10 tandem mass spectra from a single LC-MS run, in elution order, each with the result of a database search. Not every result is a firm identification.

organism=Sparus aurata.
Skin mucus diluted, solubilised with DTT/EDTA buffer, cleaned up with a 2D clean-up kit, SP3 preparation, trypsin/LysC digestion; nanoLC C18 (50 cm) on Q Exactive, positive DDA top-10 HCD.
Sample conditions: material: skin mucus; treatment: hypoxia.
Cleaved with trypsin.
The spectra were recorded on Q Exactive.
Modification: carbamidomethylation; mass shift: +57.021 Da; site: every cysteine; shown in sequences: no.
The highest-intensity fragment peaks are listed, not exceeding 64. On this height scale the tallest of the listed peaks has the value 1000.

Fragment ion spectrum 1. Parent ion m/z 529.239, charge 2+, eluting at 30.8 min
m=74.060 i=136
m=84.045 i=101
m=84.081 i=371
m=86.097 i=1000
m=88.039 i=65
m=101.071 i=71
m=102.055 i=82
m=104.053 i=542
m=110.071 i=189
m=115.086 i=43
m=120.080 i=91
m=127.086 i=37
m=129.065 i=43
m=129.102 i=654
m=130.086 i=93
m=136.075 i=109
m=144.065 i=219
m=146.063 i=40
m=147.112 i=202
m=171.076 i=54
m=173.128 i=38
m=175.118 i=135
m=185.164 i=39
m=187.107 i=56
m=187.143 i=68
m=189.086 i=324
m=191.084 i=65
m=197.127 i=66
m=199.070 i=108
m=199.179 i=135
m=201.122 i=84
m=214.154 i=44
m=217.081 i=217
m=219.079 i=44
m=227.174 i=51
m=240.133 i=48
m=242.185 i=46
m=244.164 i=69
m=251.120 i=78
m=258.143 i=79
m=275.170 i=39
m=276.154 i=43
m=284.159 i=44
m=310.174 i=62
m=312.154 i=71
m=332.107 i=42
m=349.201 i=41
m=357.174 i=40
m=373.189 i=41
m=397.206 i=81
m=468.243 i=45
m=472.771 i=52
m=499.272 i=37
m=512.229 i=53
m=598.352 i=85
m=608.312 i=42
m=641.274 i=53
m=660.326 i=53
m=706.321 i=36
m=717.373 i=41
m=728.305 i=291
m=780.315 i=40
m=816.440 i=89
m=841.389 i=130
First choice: DTLSEDSYK
How sure: 0.99
Bond coverage: 7 of 8
Peak labels:
y1 147.112
y2 310.174
y3 397.206
y4 512.229
y5 641.274
y6 728.305
y7 841.389
b2 217.081
y1-H2O 129.102
y1-NH3 130.086
b2-H2O 199.070
b3-H2O 312.154
a1 88.039
a2 189.086
SED internal 332.107
immonium T 74.060
immonium E-H2O 84.045
immonium K-NH3 84.081
immonium L/I 86.097
immonium E 102.055
immonium Y 136.075

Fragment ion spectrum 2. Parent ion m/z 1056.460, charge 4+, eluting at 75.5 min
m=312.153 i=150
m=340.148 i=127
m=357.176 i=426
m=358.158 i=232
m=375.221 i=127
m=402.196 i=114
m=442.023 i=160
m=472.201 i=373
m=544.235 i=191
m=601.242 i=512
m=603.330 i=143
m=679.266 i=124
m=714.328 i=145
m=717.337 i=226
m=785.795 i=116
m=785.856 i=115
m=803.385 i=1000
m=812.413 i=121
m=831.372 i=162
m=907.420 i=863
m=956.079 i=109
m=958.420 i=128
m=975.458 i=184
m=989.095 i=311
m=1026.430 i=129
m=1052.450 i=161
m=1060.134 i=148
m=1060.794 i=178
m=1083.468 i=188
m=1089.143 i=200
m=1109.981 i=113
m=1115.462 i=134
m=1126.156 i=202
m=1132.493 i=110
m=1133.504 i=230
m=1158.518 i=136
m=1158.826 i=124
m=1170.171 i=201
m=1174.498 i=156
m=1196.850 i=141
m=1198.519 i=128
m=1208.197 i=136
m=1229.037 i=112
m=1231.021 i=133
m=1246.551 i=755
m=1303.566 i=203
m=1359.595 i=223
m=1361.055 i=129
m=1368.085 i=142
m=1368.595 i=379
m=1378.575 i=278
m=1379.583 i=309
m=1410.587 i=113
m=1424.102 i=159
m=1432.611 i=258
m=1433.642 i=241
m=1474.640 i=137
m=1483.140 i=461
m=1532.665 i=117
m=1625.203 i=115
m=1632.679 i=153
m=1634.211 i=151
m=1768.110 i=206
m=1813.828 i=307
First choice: DELNELDQSN[Deamidated]VTEENPEGEEHPPADSENKENEVEEVK
How sure: 0.55
Also possible: DELNELDQSNVTEENPEGEEHPPADSENKENEVEEVK with an M+1 precursor 0.30; DELNELDQ[Deamidated]SNVTEENPEGEEHPPADSENKENEVEEVK 0.05
Peak labels, taking the likeliest candidate:
y3 375.221
y5 603.330
y8 975.458
y12++ 717.337
y16 1813.828
y16++ 907.420
y20++ 1133.504
y22++ 1246.551
y22+++ 831.372
y23++ 1303.566
y24++ 1368.085
y25++ 1432.611
y26++ 1483.140
y26+++ 989.095
y27++ 1532.665
y32+++ 1208.197
b3 358.158
b4 472.201
b5 601.242
b6 714.328
b12 1359.595
b29+++ 1083.468
y8-NH3 958.420
y25-NH3++ 1424.102
y26-NH3++ 1474.640
y29-NH3++ 1625.203
b3-H2O 340.148
b9-H2O 1026.430
ELN internal 357.176
PEGEEH internal 679.266
y24++ 13C 1368.595

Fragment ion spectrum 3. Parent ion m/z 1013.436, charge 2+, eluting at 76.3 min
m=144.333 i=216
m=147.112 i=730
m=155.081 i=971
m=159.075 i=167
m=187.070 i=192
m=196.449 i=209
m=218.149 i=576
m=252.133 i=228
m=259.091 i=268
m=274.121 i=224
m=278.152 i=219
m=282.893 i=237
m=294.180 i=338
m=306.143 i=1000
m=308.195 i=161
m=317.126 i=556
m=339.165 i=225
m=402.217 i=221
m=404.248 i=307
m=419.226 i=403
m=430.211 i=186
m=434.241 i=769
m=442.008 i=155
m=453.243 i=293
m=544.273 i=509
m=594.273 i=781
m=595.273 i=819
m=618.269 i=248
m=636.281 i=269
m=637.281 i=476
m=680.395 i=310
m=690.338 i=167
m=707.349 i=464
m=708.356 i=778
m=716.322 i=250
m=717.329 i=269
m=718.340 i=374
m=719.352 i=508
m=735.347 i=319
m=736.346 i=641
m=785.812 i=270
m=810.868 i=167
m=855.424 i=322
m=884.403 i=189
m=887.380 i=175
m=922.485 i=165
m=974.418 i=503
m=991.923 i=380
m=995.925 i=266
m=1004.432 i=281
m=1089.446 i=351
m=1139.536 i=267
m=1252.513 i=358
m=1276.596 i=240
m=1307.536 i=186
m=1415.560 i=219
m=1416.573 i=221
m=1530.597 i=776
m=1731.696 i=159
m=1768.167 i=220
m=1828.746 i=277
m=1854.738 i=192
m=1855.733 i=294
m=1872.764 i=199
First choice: GPPSRDYYDSGNGDSYFK with an M+1 precursor
How sure: 0.99
Bond coverage: 13 of 17
Peak labels:
y1 147.112
y2 294.180
y4 544.273
y6 716.322
y8 887.380
y9 974.418
y10 1089.446
y11 1252.513
y12 1415.560
y13 1530.597
b2 155.081
b3 252.133
b4 339.165
y6 13C 717.329
y12 13C 1416.573

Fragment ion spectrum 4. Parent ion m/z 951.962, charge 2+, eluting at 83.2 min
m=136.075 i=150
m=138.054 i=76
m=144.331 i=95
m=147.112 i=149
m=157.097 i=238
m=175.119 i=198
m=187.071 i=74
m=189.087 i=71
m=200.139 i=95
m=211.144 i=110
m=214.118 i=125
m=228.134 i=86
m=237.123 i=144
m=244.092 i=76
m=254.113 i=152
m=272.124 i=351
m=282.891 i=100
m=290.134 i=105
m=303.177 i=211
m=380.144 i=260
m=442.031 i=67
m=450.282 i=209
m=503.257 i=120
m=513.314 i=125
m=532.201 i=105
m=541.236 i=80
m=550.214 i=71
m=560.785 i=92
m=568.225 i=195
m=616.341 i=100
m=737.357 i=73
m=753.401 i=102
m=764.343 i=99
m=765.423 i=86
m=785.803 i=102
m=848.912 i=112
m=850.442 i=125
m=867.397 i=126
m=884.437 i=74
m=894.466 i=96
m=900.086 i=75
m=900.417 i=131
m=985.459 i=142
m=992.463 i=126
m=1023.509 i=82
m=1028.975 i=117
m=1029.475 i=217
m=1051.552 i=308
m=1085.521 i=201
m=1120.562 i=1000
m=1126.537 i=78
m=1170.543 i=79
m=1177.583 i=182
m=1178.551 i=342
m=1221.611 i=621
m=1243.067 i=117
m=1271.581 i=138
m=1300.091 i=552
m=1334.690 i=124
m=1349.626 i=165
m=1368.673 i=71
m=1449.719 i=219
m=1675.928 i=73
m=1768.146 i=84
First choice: STTYDITPEETVDRFK with an M+1 precursor
How sure: 0.99
Bond coverage: 11 of 15
Peak labels:
y1 147.112
y3 450.282
y6 765.423
y7 894.466
y8 1023.509
y9 1120.562
y9++ 560.785
y10 1221.611
y11 1334.690
y12 1449.719
b2 189.087
b3 290.134
b5 568.225
y8-H2O++ 503.257
y14-NH3++ 848.912
b3-H2O 272.124
b5-H2O 550.214
b7-H2O 764.343
TYD internal 380.144
immonium Y 136.075

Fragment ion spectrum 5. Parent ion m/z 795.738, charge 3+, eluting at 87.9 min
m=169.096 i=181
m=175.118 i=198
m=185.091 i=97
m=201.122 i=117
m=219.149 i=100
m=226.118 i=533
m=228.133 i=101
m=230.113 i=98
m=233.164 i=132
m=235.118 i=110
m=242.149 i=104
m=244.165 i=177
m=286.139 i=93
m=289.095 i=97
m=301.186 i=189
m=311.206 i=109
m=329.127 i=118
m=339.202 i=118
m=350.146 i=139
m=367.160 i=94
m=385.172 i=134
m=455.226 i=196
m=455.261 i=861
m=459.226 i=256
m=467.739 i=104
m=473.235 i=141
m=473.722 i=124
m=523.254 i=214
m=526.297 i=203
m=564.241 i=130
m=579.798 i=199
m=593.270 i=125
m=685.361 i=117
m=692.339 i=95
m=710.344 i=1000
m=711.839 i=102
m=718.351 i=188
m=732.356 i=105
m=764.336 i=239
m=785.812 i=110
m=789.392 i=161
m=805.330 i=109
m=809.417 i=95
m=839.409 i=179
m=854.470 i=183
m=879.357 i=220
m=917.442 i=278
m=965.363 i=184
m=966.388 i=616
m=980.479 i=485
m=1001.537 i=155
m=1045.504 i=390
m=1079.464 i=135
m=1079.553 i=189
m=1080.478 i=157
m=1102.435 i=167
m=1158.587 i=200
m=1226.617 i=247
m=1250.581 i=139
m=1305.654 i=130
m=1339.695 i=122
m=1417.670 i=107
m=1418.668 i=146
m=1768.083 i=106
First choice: VSRYPDAQQLFVGNVPHDVDK with an M+1 precursor
How sure: 0.90
Bond coverage: 9 of 20
Peak labels:
y6 710.344
y7 809.417
y9 980.479
y10 1079.553
y11 1226.617
y12 1339.695
b6 718.351
b7 789.392
b8 917.442
b8++ 459.226
b9 1045.504
b9++ 523.254
b10 1158.587
b10++ 579.798
b11 1305.654
y6-H2O 692.339
b2-H2O 169.096
PHD internal 350.146
PHDVD internal 564.241

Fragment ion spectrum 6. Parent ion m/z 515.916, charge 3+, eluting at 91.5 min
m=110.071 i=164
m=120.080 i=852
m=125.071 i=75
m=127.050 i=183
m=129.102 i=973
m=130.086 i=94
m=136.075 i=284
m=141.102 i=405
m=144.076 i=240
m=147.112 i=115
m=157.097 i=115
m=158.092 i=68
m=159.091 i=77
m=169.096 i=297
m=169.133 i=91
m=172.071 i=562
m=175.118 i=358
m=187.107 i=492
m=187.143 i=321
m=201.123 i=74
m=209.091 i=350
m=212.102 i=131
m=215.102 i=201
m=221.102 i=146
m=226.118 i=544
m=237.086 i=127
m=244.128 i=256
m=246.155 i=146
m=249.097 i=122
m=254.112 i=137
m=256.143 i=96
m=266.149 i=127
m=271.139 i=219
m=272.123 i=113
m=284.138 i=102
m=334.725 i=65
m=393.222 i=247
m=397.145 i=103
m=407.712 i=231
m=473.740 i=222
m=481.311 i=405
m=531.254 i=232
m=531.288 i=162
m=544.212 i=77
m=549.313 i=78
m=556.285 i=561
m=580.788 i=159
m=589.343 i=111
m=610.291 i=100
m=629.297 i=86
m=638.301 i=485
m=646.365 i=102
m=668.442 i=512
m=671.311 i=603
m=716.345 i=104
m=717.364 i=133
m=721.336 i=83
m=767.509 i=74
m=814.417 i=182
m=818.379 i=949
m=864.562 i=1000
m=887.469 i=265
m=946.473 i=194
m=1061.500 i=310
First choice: NGVDVDKFDYFAR
How sure: 0.75
Peak labels:
y1 175.118
y2 246.155
y3 393.222
y4 556.285
y5 671.311
y6 818.379
y7 946.473
y7++ 473.740
y8 1061.500
y8++ 531.254
y9++ 580.788
y10++ 638.301
y12++ 716.345
b2 172.071
b3 271.139
y1-NH3 158.092
y10-H2O++ 629.297
b3-NH3 254.112
a2 144.076
GV-CO internal 129.102
GV internal 157.097
VD-CO internal 187.107
VD internal 215.102
DK internal 244.128
GVD internal 272.123
immonium F 120.080
immonium Y 136.075

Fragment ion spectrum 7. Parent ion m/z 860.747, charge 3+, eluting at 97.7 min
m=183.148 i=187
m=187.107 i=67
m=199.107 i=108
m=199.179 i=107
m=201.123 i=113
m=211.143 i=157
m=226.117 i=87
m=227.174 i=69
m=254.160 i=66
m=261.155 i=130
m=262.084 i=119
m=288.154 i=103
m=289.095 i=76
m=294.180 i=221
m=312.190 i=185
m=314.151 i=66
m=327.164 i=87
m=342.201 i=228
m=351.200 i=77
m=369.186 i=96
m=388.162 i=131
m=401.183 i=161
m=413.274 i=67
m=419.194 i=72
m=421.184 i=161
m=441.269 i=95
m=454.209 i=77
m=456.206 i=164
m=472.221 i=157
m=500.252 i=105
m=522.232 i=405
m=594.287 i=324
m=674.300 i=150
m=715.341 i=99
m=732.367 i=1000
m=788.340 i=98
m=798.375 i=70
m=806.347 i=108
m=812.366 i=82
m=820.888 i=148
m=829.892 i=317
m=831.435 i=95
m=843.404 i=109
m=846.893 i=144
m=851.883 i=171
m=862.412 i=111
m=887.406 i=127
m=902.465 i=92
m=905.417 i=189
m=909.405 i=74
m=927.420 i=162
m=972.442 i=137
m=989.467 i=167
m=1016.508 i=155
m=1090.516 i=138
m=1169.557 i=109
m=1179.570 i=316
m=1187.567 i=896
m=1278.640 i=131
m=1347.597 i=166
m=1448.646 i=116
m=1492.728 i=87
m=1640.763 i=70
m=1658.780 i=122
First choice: VTMSVQCVP[Oxidation]LTCPTQEPITCNK with an M+1 precursor
How sure: 0.90
Bond coverage: 13 of 21
Peak labels:
y2 261.155
y3 421.184
y4 522.232
y6 732.367
y8 989.467
y9 1090.516
y10 1187.567
y10++ 594.287
y11 1347.597
y11++ 674.300
y12 1448.646
b2 201.123
b4 419.194
b7 806.347
b8 905.417
y6-NH3 715.341
y7-H2O 843.404
y8-NH3 972.442
y10-H2O 1169.557
b3-H2O 314.151
b4-H2O 401.183
b5-H2O 500.252
b7-H2O 788.340
b8-H2O 887.406
PI-CO internal 183.148
SV internal 187.107
PT internal 199.107
PI internal 211.143
TC internal 262.084
QC internal 289.095
PIT-H2O internal 294.180
PIT internal 312.190
PTQ internal 327.164
VQC internal 388.162
PTQE internal 456.206
LTCP internal 472.221

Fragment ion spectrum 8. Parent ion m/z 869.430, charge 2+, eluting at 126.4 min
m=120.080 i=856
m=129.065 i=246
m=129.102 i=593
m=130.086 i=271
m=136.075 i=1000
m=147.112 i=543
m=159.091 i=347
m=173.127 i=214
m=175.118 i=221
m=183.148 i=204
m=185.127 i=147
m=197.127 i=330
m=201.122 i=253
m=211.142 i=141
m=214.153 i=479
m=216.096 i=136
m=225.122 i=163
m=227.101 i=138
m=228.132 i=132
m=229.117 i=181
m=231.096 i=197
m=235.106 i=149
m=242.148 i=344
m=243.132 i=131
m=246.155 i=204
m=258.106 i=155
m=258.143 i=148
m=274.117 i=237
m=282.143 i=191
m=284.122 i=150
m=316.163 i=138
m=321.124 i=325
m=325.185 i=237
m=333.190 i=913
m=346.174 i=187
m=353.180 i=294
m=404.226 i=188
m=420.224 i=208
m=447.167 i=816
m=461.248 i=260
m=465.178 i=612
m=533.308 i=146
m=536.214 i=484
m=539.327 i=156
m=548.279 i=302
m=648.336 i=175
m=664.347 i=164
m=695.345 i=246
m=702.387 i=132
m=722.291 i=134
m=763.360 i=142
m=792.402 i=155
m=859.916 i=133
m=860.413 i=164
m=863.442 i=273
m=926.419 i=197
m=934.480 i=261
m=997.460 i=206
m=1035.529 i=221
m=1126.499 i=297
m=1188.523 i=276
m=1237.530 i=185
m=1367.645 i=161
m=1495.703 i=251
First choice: QIGALQEAYDDLCIK with an M+1 precursor
How sure: 0.95
Bond coverage: 10 of 14
Peak labels:
y1 147.112
y3 420.224
y4 533.308
y5 648.336
y6 763.360
y7 926.419
y8 997.460
y9 1126.499
y11 1367.645
y13 1495.703
b2 242.148
y1-H2O 129.102
y1-NH3 130.086
y10-NH3 1237.530
b2-NH3 225.122
b3-NH3 282.143
b4-NH3 353.180
a2 214.153
parent-H2O++ 859.916
parent-NH3++ 860.413
immonium Y 136.075

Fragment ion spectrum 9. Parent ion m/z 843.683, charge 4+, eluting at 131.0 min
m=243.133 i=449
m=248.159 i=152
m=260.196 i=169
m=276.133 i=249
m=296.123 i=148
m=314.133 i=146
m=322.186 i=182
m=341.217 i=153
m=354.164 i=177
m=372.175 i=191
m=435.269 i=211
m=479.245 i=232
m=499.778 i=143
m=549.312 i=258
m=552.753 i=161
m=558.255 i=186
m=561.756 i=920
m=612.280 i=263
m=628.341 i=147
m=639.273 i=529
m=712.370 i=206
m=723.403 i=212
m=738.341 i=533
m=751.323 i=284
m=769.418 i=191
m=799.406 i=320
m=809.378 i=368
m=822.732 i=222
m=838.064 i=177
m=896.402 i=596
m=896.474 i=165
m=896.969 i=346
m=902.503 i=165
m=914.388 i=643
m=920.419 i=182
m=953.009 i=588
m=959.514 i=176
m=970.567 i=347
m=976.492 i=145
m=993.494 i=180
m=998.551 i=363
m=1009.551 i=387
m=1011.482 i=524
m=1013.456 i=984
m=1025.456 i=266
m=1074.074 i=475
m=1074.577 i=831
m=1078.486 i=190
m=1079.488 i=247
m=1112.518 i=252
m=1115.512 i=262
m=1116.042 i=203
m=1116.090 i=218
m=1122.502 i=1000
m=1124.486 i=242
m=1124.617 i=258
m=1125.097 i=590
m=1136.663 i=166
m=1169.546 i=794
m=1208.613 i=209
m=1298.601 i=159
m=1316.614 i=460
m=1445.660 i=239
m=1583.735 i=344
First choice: AILHNYSPDPVTVRLDLIETPESAVCSSASK with an M+2 precursor
How sure: 0.99
Bond coverage: 16 of 30
Peak labels:
y5 479.245
y6 639.273
y7 738.341
y8 809.378
y9 896.402
y10 1025.456
y11 1122.502
y11++ 561.756
y12++ 612.280
b4 435.269
b5 549.312
b6 712.370
b7 799.406
b9 1011.482
b17++ 953.009
b18++ 1009.551
b19++ 1074.074
b27+++ 993.494
y11-H2O++ 552.753
b20-NH3++ 1116.090
IE internal 243.133
PES-H2O internal 296.123
PES internal 314.133
b19++ 13C 1074.577

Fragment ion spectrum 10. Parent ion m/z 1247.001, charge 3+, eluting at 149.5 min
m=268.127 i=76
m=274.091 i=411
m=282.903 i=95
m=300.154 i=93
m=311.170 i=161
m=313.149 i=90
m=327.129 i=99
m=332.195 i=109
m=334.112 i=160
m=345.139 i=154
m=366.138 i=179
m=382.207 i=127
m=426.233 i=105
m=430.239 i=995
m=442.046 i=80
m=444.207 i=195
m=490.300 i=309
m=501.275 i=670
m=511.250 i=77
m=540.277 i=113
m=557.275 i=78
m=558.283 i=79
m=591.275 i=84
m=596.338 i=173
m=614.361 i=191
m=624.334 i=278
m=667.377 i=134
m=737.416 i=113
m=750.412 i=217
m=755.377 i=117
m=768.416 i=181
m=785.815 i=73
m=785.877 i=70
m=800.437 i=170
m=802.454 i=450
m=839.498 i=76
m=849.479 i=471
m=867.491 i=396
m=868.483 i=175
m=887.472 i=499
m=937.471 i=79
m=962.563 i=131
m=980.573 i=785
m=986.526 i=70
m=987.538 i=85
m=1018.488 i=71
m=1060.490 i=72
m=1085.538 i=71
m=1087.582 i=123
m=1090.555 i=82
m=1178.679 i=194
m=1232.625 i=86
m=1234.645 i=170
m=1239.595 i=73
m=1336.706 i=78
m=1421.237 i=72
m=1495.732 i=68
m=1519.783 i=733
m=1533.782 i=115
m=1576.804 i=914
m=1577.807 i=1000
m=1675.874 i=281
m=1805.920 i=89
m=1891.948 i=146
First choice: PLVGTQATVIPTPTNLMISEVGPSTFTVSWLAPSAR
How sure: 0.99
Bond coverage: 18 of 35
Peak labels:
y4 430.239
y5 501.275
y6 614.361
y7 800.437
y8 887.472
y10 1087.582
y11 1234.645
y14 1519.783
y15 1576.804
y16 1675.874
y18 1891.948
y23++ 1232.625
b6 596.338
b7 667.377
b8 768.416
b9 867.491
b10 980.573
b12 1178.679
y18-H2O++ 937.471
b8-H2O 750.412
b9-H2O 849.479
b10-H2O 962.563
a9 839.498
TPT internal 300.154
PTN internal 313.149
PTNL internal 426.233
PTPTN internal 511.250
PTNLM internal 557.275
PTPTNL internal 624.334
y15 13C 1577.807